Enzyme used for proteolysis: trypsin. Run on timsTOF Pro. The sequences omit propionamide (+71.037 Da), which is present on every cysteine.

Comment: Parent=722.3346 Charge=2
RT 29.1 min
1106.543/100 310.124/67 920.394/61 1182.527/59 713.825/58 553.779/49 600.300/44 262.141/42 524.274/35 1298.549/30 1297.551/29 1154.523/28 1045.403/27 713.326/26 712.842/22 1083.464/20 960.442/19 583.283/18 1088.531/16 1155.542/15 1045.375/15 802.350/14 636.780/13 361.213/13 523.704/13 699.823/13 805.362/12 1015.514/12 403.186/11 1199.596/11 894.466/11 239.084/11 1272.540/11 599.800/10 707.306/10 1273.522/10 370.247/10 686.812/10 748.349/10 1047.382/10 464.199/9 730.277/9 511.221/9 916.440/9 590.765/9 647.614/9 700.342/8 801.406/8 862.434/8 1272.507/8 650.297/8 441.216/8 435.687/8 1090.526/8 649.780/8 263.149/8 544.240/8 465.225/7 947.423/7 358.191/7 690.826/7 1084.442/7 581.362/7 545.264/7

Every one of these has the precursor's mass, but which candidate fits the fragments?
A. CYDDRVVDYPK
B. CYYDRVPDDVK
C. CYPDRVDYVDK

Chosen: C (CYPDRVDYVDK).

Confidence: high, 99%
Peak labels:
mz,ion
262.141,y(2)
310.124,a(2)
361.213,y(3)
403.186,b(6)(2+)
524.274,y(4)
545.264,y(9)-17(2+)
553.779,y(9)(2+)
583.283,internal PDRVD
713.326,parent-18(2+)
713.825,parent-17(2+)
805.362,b(6)
894.466,y(7)
920.394,b(7)
1083.464,b(8)
1088.531,y(9)-18
1106.543,y(9)
1182.527,b(9)
1297.551,b(10)
1298.549,b(10) iso1